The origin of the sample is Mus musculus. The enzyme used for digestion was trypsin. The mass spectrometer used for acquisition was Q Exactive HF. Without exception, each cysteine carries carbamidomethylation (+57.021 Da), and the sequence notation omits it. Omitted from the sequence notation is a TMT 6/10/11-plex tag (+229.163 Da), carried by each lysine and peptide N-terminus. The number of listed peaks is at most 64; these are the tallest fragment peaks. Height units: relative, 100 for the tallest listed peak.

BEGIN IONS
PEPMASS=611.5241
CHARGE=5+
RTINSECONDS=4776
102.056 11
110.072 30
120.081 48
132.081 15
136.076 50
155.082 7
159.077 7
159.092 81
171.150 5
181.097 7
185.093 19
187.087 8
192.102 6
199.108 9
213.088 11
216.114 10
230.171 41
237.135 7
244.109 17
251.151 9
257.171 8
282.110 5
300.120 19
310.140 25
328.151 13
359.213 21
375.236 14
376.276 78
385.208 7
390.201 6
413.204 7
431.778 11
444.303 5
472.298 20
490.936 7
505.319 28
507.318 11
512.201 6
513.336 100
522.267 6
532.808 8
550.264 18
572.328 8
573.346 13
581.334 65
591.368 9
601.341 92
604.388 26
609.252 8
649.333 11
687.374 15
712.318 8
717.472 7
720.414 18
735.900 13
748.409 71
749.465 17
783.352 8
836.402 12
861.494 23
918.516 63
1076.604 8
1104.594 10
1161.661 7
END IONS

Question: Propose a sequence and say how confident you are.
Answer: ELEFLGWYTTGGPPDPSDIHVHK, near certain, 99%

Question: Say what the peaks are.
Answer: 513.336 [y2], 601.341 [b3], 159.092 [immonium W], 376.276 [y1], 748.409 [b4], 581.334 [y8++], 918.516 [b6], 136.076 [immonium Y], 120.081 [immonium F], 230.171 [tag ion], 110.072 [immonium H], 310.140 [internal-PPD], 861.494 [b5], 359.213 [b1], 472.298 [b2], 185.093 [internal-PS], 300.120 [internal-DPS], 720.414 [a4], 550.264 [internal-PSDIH], 749.465 [y4], 244.109 [internal-GW], 687.374 [y10++], 375.236 [y4++], 735.900 [y11++], 573.346 [a3], 649.333 [internal-PSDIHV], 102.056 [immonium E], 213.088 [internal-PD], 431.778 [y5++], 216.114 [internal-GW-CO], 1104.594 [b7], 251.151 [internal-IH], 257.171 [y2++], 609.252 [internal-PPDPSD], 572.328 [y8-H2O++], 532.808 [y7++], 1076.604 [a7], 237.135 [internal-HV], 1161.661 [y8], 155.082 [internal-GP], 490.936 [y11+++], 413.204 [internal-PSDI], 159.077 [internal-TG], 512.201 [internal-PDPSD], 390.201 [internal-LEF], 444.303 [a2], 282.110 [internal-DPS-H2O]

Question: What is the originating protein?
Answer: COP9 signalosome complex subunit 6 (Cops6, O88545), residues 115 to 137.

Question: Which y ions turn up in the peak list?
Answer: y1, y2, y4, y5, y7, y8, y10 and y11.

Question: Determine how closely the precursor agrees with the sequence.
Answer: The calculated m/z comes out at 611.5213, for an error of +4.6 ppm.